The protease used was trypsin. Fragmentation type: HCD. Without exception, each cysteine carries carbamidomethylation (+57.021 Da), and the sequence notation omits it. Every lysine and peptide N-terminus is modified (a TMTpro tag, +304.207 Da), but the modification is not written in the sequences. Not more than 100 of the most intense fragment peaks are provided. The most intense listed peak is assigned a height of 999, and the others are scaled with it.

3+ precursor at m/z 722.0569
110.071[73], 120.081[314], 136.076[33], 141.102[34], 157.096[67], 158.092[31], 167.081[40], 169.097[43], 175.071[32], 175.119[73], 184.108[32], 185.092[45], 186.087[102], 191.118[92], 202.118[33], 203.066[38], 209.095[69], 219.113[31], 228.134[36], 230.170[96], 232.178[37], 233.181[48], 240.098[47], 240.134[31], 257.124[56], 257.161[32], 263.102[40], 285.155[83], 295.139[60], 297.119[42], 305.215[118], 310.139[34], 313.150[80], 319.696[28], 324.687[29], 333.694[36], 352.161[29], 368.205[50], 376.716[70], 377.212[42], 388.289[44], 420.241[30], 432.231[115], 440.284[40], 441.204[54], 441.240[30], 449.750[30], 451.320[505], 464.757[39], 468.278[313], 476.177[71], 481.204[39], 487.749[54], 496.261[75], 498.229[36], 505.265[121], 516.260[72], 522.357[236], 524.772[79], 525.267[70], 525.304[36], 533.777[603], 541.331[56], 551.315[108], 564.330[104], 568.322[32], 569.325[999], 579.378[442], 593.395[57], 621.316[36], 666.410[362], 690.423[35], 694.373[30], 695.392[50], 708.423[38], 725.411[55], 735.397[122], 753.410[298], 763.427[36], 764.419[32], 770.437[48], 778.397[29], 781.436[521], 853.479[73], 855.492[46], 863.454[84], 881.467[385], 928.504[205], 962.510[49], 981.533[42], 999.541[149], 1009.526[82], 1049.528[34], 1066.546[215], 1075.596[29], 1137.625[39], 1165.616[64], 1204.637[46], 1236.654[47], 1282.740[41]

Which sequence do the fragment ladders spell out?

The precursor sits at m/z 722.0569 with charge 3+, so the neutral mass is 2163.149 Da.

Start at 19.018 (water plus a proton) and follow the y series from the C-terminus:
y1 451.320: +432.302 = K(+304.21)
y2 522.357: +71.037 = A
y3 579.378: +57.021 = G
y4 666.410: +87.032 = S
y5 781.436: +115.026 = tentatively D
y6 928.504: +147.068 = F
y7 999.541: +71.037 = A
Remainder from the last y ion to MH+: 1164.62 = an open gap

Reading the b ions from the N-terminus, with a proton (1.007) as the start:
b1 468.278: +467.271 = Y with the terminal +304.21
b2 569.325: +101.047 = T
b4 753.410: +184.085 = a gap that fits P + S (order open)
b5 881.467: +128.057 = Q
b6 1009.526: +128.059 = Q
b7 1066.546: +57.020 = G
b8 1165.616: +99.070 = V
b9 1236.654: +71.038 = A

From these steps alone: YT[184.085]QQGVAF[115.026]SGAK.

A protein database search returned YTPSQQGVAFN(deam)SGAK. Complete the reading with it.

184.085: PS, 184.085 by calculation
115.026: N(deam), 115.027 by calculation
Peptide mass: 2163.146 Da (calculated).

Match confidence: confident
Marked peaks:
569.325	b2
781.436	y5
451.320	y1
579.378	y3
881.467	b5
666.410	y4
120.081	Imm-F
468.278	b1
753.410	b4
522.357	y2
1066.546	b7
928.504	y6
999.541	y7
735.397	b4-H2O
305.215	intact tag
551.315	b2-H2O
186.087	internal QG
191.118	internal AF-CO
863.454	b5-H2O
285.155	internal QGV
1009.526	b6
313.150	internal PSQ
853.479	a5
157.096	internal GV
1165.616	b8
295.139	internal PSQ-H2O
541.331	a2
257.124	internal QQ
725.411	a4
1236.654	b9
185.092	internal PS
981.533	y7-H2O
167.081	internal PS-H2O
440.284	a1
263.102	internal FN(deam)
464.757	y6^2
1137.625	y9-H2O
203.066	internal N(deam)S
498.229	internal PSQQG
228.134	internal GVA
763.427	y5-H2O
1049.528	b7-NH3
136.076	Imm-Y
175.071	internal N(deam)S-CO
219.113	internal AF
158.092	internal QG-CO